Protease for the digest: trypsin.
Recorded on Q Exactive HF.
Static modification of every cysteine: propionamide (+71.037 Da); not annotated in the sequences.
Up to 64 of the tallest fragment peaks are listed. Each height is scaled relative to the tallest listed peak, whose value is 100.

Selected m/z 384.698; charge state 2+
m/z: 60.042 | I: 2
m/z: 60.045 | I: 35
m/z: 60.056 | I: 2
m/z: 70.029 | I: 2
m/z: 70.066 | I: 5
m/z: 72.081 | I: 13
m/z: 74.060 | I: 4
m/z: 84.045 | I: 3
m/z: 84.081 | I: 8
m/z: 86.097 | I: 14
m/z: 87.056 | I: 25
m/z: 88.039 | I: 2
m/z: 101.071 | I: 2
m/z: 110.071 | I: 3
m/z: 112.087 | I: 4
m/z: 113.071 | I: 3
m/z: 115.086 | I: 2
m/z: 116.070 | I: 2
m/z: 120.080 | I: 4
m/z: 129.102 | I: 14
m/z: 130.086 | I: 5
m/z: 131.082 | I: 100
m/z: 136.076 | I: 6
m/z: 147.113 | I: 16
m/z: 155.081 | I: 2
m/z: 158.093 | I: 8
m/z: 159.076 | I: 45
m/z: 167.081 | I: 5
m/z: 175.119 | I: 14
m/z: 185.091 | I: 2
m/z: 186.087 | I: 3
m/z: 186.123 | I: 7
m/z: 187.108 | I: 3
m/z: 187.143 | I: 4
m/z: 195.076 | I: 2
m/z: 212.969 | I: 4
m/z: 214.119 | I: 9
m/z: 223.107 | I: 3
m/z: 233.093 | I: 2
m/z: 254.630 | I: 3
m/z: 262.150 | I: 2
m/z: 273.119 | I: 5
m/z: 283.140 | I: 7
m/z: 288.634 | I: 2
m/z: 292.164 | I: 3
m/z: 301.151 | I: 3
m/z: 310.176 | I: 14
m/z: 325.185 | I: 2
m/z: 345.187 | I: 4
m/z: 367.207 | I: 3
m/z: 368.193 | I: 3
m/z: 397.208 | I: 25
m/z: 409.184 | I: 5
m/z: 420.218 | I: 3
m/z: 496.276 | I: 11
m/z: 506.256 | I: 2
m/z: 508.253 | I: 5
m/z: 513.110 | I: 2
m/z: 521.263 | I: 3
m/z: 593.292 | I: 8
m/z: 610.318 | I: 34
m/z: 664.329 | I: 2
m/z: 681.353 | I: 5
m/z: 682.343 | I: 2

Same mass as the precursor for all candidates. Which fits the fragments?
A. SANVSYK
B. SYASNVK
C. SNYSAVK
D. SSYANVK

Choice A (SANVSYK).

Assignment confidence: 99%
Peak assignments:
* 131.082 = a2
* 159.076 = b2
* 60.045 = a1
* 610.318 = y5
* 397.208 = y3
* 87.056 = N immonium
* 147.113 = y1
* 129.102 = y1-18
* 310.176 = y2
* 72.081 = V immonium
* 496.276 = y4
* 214.119 = int(NV)
* 593.292 = y5-17
* 158.093 = int(AN-28)
* 84.081 = K-17 immonium
* 186.123 = int(NV-28)
* 283.140 = int(NVS-18)
* 136.076 = Y immonium
* 130.086 = y1-17
* 273.119 = b3
* 681.353 = y6
* 186.087 = int(AN)
* 292.164 = y2-18
* 301.151 = int(NVS)
* 187.108 = int(VS)
* 664.329 = y6-17